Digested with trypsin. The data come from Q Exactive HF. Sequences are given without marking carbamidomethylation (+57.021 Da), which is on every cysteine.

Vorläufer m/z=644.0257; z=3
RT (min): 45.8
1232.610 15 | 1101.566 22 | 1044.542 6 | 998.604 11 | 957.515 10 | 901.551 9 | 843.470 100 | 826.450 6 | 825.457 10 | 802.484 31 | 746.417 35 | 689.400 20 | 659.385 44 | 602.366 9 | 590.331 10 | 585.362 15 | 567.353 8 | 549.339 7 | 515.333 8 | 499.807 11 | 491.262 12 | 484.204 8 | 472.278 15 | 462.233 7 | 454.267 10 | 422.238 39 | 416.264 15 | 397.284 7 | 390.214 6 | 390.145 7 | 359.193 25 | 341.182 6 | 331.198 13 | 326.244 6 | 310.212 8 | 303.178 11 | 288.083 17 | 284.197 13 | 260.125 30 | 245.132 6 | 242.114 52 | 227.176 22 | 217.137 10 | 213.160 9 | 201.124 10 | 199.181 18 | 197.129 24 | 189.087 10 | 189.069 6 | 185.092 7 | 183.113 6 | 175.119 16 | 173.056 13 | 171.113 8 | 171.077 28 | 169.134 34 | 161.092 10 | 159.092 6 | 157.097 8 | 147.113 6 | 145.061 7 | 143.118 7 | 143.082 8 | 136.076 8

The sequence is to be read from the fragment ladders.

The precursor appears at m/z 644.0257 with charge 3+; its neutral mass is 1929.055 Da.

Start at 19.018 (water plus a proton) and follow the y series from the C-terminus:
y1 175.119: +156.101 = R
y2 303.178: +128.059 = Q
y3 416.264: +113.086 = L/I
y4 515.333: +99.069 = V
y5 602.366: +87.033 = S
y6 659.385: +57.019 = G
y7 746.417: +87.032 = S
y8 843.470: +97.053 = P
y9 957.515: +114.045 = N
y10 1044.542: +87.027 = S
y11 1101.566: +57.024 = G
y12 1232.610: +131.044 = M
The gap from the last y ion to the whole peptide (MH+) is 697.45, which corresponds to a gap, not read here

b-ion ladder, read starting at the N-terminus, from a single proton (1.007):
b2 189.087: +188.080 = a gap consistent with G + M, or S + T
b3 260.125: +71.038 = A
b4 359.193: +99.068 = V
b5 472.278: +113.085 = L/I
b6 585.362: +113.084 = L/I

Joining the ladders at b 585.362 and y 1232.610: 113.10 = L/I

The steps fix (188.080 Da)AVLLLMGSNPSGSVLQR, where a mass stands for residues that they leave open. Leu and Ile weigh the same, so both are written L.

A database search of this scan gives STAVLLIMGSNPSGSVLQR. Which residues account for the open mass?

ST accounts for the 188.080 gap (calc. 188.080).
Peptide mass: 1929.035 Da (calculated).

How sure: 0.99
What each peak is: 143.118 = internal AV-CO, 145.061 = internal GS, 157.097 = internal PS-CO, 161.092 = a(2), 171.077 = b(2)-H2O, 171.113 = internal AV, 175.119 = y(1), 185.092 = internal PS, 189.069 = internal MG, 189.087 = b(2), 199.181 = internal LL-CO, 213.160 = internal VL, 217.137 = internal IM-CO, 227.176 = internal LL, 242.114 = b(3)-H2O, 245.132 = internal IM, 260.125 = b(3), 284.197 = internal AVL, 303.178 = y(2), 326.244 = internal VLL, 331.198 = a(4), 341.182 = b(4)-H2O, 359.193 = b(4), 390.145 = internal MGSN, 397.284 = internal AVLL, 416.264 = y(3), 422.238 = y(8)++, 454.267 = b(5)-H2O, 472.278 = b(5), 515.333 = y(4), 567.353 = b(6)-H2O, 585.362 = b(6), 602.366 = y(5), 659.385 = y(6), 746.417 = y(7), 825.457 = y(8)-H2O, 826.450 = y(8)-NH3, 843.470 = y(8), 957.515 = y(9), 1044.542 = y(10), 1101.566 = y(11), 1232.610 = y(12)